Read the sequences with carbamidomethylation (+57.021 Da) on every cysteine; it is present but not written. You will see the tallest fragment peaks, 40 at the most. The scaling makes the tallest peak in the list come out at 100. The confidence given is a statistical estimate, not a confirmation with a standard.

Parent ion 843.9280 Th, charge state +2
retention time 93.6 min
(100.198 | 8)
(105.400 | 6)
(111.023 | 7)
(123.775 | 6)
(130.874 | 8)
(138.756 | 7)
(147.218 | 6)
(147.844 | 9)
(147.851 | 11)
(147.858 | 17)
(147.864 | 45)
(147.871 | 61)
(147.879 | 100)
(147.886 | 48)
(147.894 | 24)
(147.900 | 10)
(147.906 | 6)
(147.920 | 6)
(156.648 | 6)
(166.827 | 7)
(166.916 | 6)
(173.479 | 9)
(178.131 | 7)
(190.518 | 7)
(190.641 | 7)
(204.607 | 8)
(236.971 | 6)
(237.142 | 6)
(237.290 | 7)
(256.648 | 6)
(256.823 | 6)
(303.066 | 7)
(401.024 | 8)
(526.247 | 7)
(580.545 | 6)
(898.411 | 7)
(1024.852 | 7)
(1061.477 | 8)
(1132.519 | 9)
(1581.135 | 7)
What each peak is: 526.247 [y(4)+], 898.411 [y(8)+], 1061.477 [y(9)+], 1132.519 [y(10)+]
What it could be:
1. VLLASAAYGLSDGYMR, high
Mods: none | Formula: C75H119N19O23S | Theoretical neutral mass: 1685.8447 Da | Intensity explained: 6% | Protein match: GAF domain protein (DVU_0566, Q72EL2) | Species: Nitratidesulfovibrio vulgaris | Neutral mass: 1685.841 Da

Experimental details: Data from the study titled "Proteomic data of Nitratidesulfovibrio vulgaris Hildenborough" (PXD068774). The sample was obtained from Nitratidesulfovibrio vulgaris str. Hildenborough. Conditions of this sample: strain: Hildenborough DSM 644; material: whole cell pellet; treatment: no sulfamethoxazole; dose: 0 µM; medium: hydrogen, acetate, sulfate; time: day 31, late stationary phase; extract: tryptic digest of crude extract. The peptides come from proteins digested with trypsin. Acquisition details: instrument Orbitrap Fusion, fragmentation HCD.